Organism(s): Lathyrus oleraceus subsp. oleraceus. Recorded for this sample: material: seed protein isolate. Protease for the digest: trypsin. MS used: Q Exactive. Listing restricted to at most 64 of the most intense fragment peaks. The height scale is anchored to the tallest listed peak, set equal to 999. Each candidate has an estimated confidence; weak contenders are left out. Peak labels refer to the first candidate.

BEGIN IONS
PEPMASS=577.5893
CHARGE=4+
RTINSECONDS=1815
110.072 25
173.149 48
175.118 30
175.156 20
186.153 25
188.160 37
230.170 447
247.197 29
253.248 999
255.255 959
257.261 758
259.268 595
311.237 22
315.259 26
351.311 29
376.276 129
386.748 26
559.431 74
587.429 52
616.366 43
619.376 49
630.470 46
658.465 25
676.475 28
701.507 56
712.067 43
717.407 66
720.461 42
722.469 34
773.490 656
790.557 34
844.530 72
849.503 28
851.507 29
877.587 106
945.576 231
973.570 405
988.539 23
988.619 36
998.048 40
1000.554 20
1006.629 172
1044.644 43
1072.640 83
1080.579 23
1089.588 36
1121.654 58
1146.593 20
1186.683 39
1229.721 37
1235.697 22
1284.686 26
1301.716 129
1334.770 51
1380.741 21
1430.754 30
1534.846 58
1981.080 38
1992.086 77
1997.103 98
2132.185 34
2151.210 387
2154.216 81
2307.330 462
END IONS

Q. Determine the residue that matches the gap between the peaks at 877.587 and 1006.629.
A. That is a gap of 129.042, so it matches glutamate (E) (residue mass 129.043).

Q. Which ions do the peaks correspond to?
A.
230.170	cleaved tag
376.276	y1
559.431	a1
587.429	b1
630.470	a2
658.465	b2
773.490	b3
790.557	y3
844.530	b4
877.587	y4
945.576	a5
973.570	b5
988.619	y5-H2O
1006.629	y5
1044.644	a6
1072.640	b6
1121.654	y6
1186.683	b7
1235.697	y7
1284.686	b8-NH3
1301.716	b8
1334.770	y8
1430.754	b9
1534.846	y10
2307.330	p

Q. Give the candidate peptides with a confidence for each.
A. [+229.1629]-K[+229.1629]ADAEVNDESGK[+229.1629]K[+229.1629]
Match probability: 0.99

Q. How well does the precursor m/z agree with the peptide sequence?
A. Calc. m/z 577.5886, error +1.2 ppm.